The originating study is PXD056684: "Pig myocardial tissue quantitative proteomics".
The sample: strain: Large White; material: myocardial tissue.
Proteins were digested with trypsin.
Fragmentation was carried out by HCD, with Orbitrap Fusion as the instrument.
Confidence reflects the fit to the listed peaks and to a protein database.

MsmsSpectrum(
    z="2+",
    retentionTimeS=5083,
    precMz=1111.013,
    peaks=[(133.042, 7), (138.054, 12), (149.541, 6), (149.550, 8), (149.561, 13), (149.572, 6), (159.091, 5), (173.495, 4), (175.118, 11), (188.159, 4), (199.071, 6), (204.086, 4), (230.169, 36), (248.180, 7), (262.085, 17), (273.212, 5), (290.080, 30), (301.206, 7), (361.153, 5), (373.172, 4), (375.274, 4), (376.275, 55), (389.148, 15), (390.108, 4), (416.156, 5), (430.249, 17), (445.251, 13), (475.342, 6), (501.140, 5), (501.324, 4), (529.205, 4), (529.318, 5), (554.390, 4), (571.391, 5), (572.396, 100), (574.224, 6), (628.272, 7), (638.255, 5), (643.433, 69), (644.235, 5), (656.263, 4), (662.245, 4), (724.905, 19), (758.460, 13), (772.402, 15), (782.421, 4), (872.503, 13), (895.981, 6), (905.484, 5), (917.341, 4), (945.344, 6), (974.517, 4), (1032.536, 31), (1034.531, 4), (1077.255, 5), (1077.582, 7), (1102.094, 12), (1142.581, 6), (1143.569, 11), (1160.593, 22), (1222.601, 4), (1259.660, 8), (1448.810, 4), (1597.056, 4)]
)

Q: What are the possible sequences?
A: C[+57.0215]EVGTDNWVQC[+57.0215]NDAPVK[+229.1629]
Match probability: 0.99

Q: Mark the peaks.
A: a1 133.04, imm(W) 159.09, intact tag 230.17, a2 262.09, b2 290.08, a3 361.15, int. VGTD 373.17, y1 376.28, b3 389.15, int. C[+57.0215]ND 390.11, int. DNW 416.16, y2 475.34, b5-H2O 529.21, y3 572.40, y4 643.43, b6-H2O 644.24, b6 662.25, y5 758.46, y6 872.50, b8-NH3 945.34, y7 1032.54, y8-H2O 1142.58, y8-NH3 1143.57, y8 1160.59, y9 1259.66